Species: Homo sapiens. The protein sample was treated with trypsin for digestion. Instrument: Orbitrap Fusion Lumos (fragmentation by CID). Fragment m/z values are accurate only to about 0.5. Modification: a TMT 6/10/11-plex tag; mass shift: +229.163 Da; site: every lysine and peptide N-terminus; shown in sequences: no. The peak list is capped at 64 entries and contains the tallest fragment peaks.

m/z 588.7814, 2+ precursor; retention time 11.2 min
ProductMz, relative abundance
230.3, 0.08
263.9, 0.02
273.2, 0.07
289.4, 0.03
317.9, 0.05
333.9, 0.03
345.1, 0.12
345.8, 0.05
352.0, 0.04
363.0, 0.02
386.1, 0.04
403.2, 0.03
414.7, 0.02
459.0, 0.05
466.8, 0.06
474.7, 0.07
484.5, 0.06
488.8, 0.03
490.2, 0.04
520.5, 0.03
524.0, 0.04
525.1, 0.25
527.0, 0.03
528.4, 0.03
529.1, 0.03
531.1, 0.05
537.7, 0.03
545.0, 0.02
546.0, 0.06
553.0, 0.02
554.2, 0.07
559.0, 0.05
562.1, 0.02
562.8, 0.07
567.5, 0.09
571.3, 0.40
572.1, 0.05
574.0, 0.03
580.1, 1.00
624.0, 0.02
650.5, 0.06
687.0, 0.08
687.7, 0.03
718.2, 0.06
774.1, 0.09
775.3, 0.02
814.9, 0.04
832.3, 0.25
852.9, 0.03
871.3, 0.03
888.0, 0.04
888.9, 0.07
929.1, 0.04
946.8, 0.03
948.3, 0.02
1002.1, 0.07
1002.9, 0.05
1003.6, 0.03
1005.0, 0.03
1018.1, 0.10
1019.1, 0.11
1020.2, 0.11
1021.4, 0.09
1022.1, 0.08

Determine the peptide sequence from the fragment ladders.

The precursor ion (m/z 588.7814, charge 2+) has a neutral mass of 1175.548 Da.

y ladder (C-terminus first), start = water + proton (19.018):
y? 403.2: +384.2 = a gap (residues unknown)
y? 490.2: +87.0 = S
y? 718.2: +228.0 = a gap that could be D + L/I, or E + V, or M + P, or N + N
y? 832.3: +114.1 = N
End of the y ladder to MH+: 344.3 = D with the terminal +229.16

From the N-terminus, the b series, with one proton (1.007) as its origin:
b1 345.1: +344.1 = D with the terminal +229.16
b2 459.0: +113.9 = N
b? 774.1: +315.1 = a gap that could be E + W
What is left from the last b ion to MH+ less water: 384.4 = a gap (residues unknown)

From these steps alone: DN<gap 228.0>S<gap 384.2>.

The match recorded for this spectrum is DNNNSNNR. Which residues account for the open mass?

- NN: calculated 228.086, observed 228.0
- NNR: calculated 384.187, observed 384.2
Calculated mass 1175.548 Da; observed 1175.548 Da.

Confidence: 98%
Ion assignments: {"b1": 345.1, "y3-NH3": 386.1, "y3": 403.2, "b2": 459.0, "y4": 490.2, "p-H2O²⁺": 580.1, "y6": 718.2, "b5": 774.1, "y7": 832.3, "b6-NH3": 871.3}